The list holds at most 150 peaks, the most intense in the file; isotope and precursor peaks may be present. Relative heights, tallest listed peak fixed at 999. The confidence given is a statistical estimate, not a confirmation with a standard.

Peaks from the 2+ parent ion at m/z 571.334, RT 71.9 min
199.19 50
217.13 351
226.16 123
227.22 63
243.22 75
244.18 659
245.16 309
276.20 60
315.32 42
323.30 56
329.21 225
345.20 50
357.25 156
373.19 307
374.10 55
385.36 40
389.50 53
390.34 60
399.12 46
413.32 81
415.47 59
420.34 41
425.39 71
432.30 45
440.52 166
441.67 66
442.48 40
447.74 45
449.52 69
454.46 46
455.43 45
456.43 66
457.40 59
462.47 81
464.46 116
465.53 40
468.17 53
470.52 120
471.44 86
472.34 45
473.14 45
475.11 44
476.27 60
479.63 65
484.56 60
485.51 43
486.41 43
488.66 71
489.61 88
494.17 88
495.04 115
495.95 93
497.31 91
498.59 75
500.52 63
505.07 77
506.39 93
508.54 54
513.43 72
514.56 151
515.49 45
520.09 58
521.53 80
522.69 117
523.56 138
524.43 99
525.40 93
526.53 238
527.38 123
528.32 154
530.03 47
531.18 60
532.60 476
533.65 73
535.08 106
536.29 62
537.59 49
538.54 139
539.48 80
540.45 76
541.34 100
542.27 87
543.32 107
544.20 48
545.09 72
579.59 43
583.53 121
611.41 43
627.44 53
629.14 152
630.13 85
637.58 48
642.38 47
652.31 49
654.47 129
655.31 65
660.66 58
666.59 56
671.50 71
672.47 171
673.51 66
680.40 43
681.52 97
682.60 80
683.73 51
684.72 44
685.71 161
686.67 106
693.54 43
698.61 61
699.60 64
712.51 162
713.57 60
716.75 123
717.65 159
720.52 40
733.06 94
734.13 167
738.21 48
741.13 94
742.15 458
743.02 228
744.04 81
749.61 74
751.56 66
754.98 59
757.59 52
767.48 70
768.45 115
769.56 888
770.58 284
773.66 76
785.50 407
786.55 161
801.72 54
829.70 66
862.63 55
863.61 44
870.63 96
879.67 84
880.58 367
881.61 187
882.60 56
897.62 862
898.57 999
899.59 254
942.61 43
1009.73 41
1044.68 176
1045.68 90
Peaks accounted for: 244.18: y2 +PK, 357.25: y3 +I, 470.52: y4 +L, 583.53: y5 +I, 712.51: y6 +E, 769.56: y7 +G, 897.62: y8 +Q, 1044.68: y9 +F, 373.19: b3 +PFQ, 672.47: b6 +GEI, 785.50: b7 +L, 898.57: b8 +I, 751.56: y7-H2O, 413.32: b4-NH3, 541.34: b5-H2O, 654.47: b6-H2O, 767.48: b7-H2O, 768.45: b7-NH3, 217.13: a2, 880.58: b8-H2O or y8-NH3, 374.10: b3 isotope, 673.51: b6 isotope, 713.57: y6 isotope, 770.58: y7 isotope, 786.55: b7 isotope, 899.59: b8 isotope, 1045.68: y9 isotope
Assignment: PFQGEILIPK [99%]
Chemical formula: C55H88N12O14
Intensity explained: 41%
Bond coverage: 8 of 9
Neutral mass: 1140.653 Da
Peptide ends: one end was not made by the enzyme

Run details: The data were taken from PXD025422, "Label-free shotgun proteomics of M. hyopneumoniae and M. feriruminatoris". Species listed for the study: Mesomycoplasma hyopneumoniae 232 and Mycoplasma feriruminatoris. Whole-proteome label-free shotgun comparison of a slow-growing mycoplasma (M. hyopneumoniae) and a fast-growing one (M. feriruminatoris) to study proteome features linked to growth rate. Cells of each species were grown in their own medium, lysed with urea or SDS buffer, with two biological replicates per condition and species. Sample conditions: strain: 232; material: cells; medium: Hayflick medium without glucose with 0.5% sodium pyruvate; time: 48 h growth. The peptides come from proteins digested with trypsin. Instrument: LTQ Orbitrap Velos; fragmentation: CID. Fragment m/z values are accurate only to about 0.5.